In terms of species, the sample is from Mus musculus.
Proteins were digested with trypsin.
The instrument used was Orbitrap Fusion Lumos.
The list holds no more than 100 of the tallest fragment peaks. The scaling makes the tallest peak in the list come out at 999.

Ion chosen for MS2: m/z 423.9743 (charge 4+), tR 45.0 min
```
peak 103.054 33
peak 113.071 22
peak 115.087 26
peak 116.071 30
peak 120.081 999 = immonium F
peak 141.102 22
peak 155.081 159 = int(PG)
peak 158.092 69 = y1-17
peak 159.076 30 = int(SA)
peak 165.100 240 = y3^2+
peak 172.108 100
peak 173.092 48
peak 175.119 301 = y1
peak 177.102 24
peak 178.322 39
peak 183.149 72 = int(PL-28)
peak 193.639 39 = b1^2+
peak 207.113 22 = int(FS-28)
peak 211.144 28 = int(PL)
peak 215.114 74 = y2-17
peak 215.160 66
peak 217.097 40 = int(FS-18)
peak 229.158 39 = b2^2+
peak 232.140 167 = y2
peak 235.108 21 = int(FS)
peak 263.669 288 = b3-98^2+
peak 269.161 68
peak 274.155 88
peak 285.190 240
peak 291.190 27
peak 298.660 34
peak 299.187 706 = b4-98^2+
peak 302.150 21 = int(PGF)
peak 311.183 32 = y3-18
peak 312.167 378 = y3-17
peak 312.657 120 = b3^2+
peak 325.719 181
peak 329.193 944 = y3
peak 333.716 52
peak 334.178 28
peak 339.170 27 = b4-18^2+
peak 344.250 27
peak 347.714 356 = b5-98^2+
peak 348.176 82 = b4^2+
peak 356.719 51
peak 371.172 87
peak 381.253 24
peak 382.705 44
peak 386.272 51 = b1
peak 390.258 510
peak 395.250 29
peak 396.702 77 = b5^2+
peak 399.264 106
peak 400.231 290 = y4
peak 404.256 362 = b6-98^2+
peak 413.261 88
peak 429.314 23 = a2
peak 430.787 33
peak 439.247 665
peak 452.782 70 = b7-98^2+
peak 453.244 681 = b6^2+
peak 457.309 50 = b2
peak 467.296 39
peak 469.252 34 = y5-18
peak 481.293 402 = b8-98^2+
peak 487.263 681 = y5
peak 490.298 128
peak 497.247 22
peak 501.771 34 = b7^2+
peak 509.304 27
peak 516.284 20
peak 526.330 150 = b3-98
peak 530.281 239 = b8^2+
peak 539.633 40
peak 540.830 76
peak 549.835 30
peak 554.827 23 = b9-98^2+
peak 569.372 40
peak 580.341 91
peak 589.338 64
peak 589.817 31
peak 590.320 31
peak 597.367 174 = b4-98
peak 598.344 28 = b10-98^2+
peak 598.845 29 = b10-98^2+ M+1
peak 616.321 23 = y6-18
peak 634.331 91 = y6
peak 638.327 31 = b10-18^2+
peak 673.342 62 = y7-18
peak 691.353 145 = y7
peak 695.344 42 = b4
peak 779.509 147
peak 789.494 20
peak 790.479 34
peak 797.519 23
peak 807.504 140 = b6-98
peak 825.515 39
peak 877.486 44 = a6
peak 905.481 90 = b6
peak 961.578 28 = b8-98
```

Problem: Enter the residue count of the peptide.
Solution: A total of 14 residues.

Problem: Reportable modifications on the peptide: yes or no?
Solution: Yes. What should be reported: a TMT 6/10/11-plex tag on the N-terminus and phosphorylation on S3.

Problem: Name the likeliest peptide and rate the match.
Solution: (+229.16)-RAS(+79.97)APLPGFSAPGR - very strong

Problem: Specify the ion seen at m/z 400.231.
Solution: Assignment for m/z 400.231: y4, i.e. the last 4 residues (APGR), charge 1+.

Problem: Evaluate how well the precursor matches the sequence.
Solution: From the calculated m/z, 423.9751, an error of -1.8 ppm follows.

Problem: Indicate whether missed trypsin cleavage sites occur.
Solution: 1, C-terminal to R1.

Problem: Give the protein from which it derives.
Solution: Heat shock protein beta-6 (Hspb6, Q5EBG6), residues 14 to 27.